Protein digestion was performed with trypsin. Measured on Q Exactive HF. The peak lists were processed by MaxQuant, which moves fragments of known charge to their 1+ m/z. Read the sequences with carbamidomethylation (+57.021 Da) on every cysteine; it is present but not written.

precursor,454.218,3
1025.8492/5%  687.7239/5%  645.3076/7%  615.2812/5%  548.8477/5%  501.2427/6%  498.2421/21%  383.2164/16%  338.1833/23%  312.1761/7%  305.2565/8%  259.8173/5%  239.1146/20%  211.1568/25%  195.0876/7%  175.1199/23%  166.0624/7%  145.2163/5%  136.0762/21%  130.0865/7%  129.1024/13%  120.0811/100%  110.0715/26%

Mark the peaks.
y1 175.12, y2 312.18, y3 383.22, y4 498.24, y5 645.31, b2 239.11, b3 338.18, b4 501.24, b5 615.28, Imm-H 110.07, Imm-F 120.08, Imm-Y 136.08

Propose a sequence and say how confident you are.
THVYNTFDAHR
Estimated probability: 99%

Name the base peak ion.
The ion Imm-F gives the peak at m/z 120.0811; it corresponds to the immonium ion of phenylalanine.

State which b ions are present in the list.
b2, b3, b4 and b5.